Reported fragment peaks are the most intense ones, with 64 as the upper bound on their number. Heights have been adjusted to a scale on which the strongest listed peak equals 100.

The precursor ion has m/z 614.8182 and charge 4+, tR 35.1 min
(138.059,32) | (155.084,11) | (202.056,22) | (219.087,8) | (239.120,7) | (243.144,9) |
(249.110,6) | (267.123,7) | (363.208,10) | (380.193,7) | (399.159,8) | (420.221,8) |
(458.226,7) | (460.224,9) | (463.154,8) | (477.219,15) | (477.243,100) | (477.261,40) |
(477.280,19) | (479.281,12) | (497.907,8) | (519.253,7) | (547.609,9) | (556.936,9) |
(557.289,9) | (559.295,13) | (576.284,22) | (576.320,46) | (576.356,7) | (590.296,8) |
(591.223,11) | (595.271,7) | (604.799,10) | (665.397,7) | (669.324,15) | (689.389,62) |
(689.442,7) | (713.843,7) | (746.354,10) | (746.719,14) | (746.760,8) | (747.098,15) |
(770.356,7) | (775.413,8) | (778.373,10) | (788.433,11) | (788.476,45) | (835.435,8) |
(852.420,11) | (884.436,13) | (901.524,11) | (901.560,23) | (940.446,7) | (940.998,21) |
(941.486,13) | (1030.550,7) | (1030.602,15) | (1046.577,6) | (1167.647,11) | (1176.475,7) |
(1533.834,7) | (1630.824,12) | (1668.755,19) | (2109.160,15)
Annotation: b2-CH4SO at 155.084; b2 at 219.087; y5 2+ at 239.120; y3 at 363.208; internal-IHE at 380.193; b4-CH4SO at 399.159; y4 at 420.221; y5-NH3 at 460.224; b4 at 463.154; y5 at 477.243; b14 3+ at 519.253; b15 3+ at 556.936; y6-NH3 at 559.295; y6 at 576.320; b6 at 591.223; y19 3+ at 665.397; y7 at 689.389; b13 2+ at 713.843; y21 3+ at 746.719; b14 2+ at 778.373; y8 at 788.476; b16 2+ at 884.436; y9 at 901.560; b17 2+ at 940.998; b17 2+ isotope at 941.486; y10 at 1030.602; y20-NH3 2+ at 1046.577; y11 at 1167.647; b11 at 1176.475; b15 at 1668.755; y20 at 2109.160
Peptide: AM[Oxidation]EDAGLEKSQIHEIVLVGGSTR, near certain
Mods: oxidation on M2 | Precursor error: +2.4 ppm | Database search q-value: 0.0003

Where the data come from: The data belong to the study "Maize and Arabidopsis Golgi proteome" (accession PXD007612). Organisms in this study: Arabidopsis thaliana and Zea mays. Sucrose-gradient flotation centrifugation of membranes, optional free-flow electrophoresis fractionation, acetone precipitation, overnight trypsin digestion; nanoLC on C18 ChromXP trap and analytical columns (120 min) coupled to a TripleTOF 5600 plus. Protein cleavage by trypsin. Mass spectrometer: TripleTOF 5600.